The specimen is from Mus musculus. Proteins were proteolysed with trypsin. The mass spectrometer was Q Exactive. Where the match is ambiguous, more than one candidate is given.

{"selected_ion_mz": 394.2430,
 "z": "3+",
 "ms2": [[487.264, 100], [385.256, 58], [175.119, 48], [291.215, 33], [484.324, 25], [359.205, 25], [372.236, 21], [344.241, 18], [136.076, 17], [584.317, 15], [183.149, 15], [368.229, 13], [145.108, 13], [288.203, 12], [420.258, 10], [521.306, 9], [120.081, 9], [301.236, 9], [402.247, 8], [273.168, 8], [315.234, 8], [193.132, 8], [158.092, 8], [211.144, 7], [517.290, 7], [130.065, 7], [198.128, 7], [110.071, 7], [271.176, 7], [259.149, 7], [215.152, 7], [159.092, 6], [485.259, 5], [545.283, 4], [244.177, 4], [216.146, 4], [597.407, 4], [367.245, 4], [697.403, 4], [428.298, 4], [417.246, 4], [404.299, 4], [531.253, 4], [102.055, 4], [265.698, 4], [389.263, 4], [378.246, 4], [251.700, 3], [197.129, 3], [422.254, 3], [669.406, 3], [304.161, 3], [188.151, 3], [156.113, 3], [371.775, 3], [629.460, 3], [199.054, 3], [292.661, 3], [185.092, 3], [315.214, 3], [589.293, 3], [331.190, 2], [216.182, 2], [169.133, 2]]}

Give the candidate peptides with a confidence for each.
(+144.10)-AGVDPLVPLR
Reliability: confident
Runners-up: nothing close

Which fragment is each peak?
whole tag	145.11
y1-NH3	158.09
int VP-CO	169.13
y1	175.12
int PL-CO	183.15
a1	188.15
y3++	193.13
int VP	197.13
int PL	211.14
b1	216.15
y2-NH3	271.18
b2	273.17
y2	288.20
a3	344.24
y3-H2O	367.25
y3-NH3	368.23
b3	372.24
y3	385.26
y4	484.32
b4	487.26
b5	584.32
y5	597.41
a6	669.41
b6	697.40